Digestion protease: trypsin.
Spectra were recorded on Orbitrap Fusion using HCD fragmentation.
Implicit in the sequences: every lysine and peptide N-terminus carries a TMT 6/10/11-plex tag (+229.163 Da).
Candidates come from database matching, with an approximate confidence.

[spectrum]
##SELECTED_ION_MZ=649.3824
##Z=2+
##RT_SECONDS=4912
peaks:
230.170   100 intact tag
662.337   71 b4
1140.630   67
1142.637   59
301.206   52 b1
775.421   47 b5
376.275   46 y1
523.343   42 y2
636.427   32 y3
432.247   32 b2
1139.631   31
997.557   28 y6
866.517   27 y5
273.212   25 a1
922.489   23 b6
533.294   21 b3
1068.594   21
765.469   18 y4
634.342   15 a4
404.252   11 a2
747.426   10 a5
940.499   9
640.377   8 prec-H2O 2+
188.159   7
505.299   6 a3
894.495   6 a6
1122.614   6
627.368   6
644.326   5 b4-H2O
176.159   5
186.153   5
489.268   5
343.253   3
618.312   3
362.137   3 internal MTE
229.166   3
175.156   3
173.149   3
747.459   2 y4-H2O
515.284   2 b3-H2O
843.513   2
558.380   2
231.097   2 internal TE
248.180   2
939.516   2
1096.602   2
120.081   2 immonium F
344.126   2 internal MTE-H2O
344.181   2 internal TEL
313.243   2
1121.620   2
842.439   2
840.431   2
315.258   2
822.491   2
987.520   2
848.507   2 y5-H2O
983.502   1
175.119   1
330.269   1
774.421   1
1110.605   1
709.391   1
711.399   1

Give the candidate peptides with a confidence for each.
AMTELFK, 99%

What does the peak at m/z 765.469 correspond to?
m/z 765.469 is assigned as y4, that is, the last 4 residues (ELFK), charge 1+.

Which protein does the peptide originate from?
FMRFamide-related peptides (FMRFa, P10552), residues 310 to 316.

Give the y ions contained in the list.
y1, y2, y3, y4, y5 and y6.